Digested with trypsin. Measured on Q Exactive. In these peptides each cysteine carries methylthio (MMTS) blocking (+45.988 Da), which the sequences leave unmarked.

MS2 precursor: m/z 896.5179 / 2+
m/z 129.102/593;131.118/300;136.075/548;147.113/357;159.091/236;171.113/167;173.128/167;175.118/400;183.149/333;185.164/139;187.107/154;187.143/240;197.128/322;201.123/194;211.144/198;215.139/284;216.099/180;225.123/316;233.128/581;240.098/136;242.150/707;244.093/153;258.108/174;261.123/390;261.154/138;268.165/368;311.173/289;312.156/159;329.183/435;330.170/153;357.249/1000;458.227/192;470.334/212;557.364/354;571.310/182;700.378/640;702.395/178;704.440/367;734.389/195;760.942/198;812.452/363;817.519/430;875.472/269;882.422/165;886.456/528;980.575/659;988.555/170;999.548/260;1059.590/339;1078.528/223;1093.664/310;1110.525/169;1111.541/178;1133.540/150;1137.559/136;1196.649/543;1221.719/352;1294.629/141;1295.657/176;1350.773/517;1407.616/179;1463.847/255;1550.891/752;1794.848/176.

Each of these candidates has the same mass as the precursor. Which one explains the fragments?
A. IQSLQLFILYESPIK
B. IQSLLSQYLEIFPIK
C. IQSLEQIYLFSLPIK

Choice C (IQSLEQIYLFSLPIK). b and y ions that find a matching peak: 7 for A, 7 for B and 16 for C.

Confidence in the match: 99%
Fragment assignments: y3 (357.249); y13 (1550.891); b2 (242.150); y8 (980.575); y1-H2O (129.102); imm Y (136.075); y11 (1350.773); b3 (329.183); y7 (817.519); y6 (704.440); b7 (812.452); y1 (147.113); y5 (557.364); y10 (1221.719); internal-LP-CO (183.149); b2-NH3 (225.123); y9 (1093.664); b3-H2O (311.173); y12 (1463.847); y4 (470.334); internal-LP (211.144); internal-SL (201.123); internal-QSLE (458.227); b5 (571.310); internal-QS (216.099); internal-EQ (258.108); internal-SL-CO (173.128); b3-NH3 (312.156); internal-EQ-H2O (240.098)